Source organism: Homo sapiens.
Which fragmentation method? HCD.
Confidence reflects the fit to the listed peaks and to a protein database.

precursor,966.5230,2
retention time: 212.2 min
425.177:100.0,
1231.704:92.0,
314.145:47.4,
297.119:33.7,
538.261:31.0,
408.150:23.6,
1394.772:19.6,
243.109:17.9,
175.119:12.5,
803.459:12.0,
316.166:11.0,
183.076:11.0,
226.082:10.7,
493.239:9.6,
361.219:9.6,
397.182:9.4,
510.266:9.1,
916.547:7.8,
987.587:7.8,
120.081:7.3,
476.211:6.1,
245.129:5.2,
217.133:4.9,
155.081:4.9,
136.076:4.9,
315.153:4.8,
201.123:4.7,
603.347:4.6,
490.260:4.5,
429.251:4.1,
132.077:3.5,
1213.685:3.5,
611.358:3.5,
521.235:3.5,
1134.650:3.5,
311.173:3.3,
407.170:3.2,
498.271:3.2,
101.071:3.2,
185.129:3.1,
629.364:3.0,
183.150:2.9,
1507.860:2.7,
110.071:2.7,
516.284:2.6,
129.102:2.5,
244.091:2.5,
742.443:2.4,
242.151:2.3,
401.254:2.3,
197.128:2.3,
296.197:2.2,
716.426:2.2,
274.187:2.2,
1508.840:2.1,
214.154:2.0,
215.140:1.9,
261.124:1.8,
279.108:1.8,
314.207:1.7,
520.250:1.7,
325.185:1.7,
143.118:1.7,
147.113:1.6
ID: [Gln->pyro-Glu]-QANQLYPFAISLIESVR (0.99)
Modified residues: cyclisation to pyroglutamate on the N-terminus | Precursor mass error: +8.4 ppm | Matched intensity: 88% | Bond coverage: 15 of 16 | Organism: Homo sapiens | Neutral mass: 1931.031 Da | Order not fixed by the main ion series: Q1-A2
Assignments:
| m/z | ion |
|---|---|
| 101.071 | imm(Q) |
| 120.081 | imm(F) |
| 136.076 | imm(Y) |
| 155.081 | a2 |
| 175.119 | y1 |
| 183.076 | b2 |
| 185.129 | int(AI) |
| 201.123 | int(IS) |
| 214.154 | int(QL-CO) |
| 217.133 | int(PF-CO) |
| 242.151 | int(QL) |
| 243.109 | int(NQ) |
| 245.129 | int(PF) |
| 261.124 | int(YP) |
| 274.187 | y2 |
| 279.108 | b3-H2O |
| 296.197 | int(ISL-H2O) |
| 297.119 | b3 |
| 314.145 | int(ANQ) |
| 314.207 | int(ISL) |
| 316.166 | int(PFA) |
| 361.219 | y3 |
| 397.182 | a4 |
| 407.170 | b4-H2O |
| 408.150 | b4-NH3 |
| 425.177 | b4 |
| 429.251 | int(PFAI) |
| 490.260 | y4 |
| 510.266 | a5 |
| 516.284 | int(PFAIS) |
| 520.250 | b5-H2O |
| 521.235 | b5-NH3 |
| 538.261 | b5 |
| 603.347 | y5 |
| 629.364 | int(PFAISL) |
| 716.426 | y6 |
| 803.459 | y7 |
| 916.547 | y8 |
| 987.587 | y9 |
| 1134.650 | y10 |
| 1213.685 | y11-H2O |
| 1231.704 | y11 |
| 1394.772 | y12 |
| 1507.860 | y13 |